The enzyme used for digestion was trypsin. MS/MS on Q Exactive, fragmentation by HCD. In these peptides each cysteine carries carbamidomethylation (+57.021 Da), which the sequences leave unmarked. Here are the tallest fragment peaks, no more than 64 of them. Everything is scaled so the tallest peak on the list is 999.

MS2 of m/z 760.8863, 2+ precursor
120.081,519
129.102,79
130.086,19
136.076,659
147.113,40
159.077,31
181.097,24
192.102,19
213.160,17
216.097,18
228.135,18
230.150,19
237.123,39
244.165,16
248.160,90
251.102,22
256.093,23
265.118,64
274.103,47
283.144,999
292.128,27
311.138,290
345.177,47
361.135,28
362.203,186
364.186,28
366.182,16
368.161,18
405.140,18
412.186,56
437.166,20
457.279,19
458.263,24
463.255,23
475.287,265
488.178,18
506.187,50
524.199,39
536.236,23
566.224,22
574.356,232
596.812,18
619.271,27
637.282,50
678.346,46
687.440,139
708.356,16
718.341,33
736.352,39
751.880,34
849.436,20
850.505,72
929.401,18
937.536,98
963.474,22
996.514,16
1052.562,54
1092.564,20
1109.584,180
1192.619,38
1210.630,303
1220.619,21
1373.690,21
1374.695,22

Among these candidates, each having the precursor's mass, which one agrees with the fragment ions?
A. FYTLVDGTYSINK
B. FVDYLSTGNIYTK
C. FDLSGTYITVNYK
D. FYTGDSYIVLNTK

Option D: FYTGDSYIVLNTK. The matched b and y ions number 7 for A, 3 for B, 2 for C and 14 for D.

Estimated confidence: almost certain
Peak assignments: 147.113 y1 | 248.160 y2 | 362.203 y3 | 475.287 y4 | 574.356 y5 | 687.440 y6 | 850.505 y7 | 937.536 y8 | 1052.562 y9 | 1109.584 y10 | 1210.630 y11 | 1373.690 y12 | 311.138 b2 | 412.186 b3 | 129.102 y1-H2O | 130.086 y1-NH3 | 230.150 y2-H2O | 345.177 y3-NH3 | 457.279 y4-H2O | 458.263 y4-NH3 | 1092.564 y10-NH3 | 1192.619 y11-H2O | 596.812 y11-H2O^2+ | 678.346 y12-H2O^2+ | 566.224 b5-H2O | 929.401 b8-H2O | 283.144 a2 | 751.880 precursor-H2O^2+ | 159.077 int(TG) | 213.160 int(IV) | 216.097 int(NT) | 228.135 int(LN) | 237.123 int(YT-CO) | 251.102 int(SY) | 256.093 int(TGD-H2O) | 265.118 int(YT) | 274.103 int(TGD) | 361.135 int(TGDS) | 364.186 int(SYI) | 437.166 int(YTGD) | 463.255 int(SYIV) | 120.081 imm. F | 136.076 imm. Y | 1374.695 y12 M+1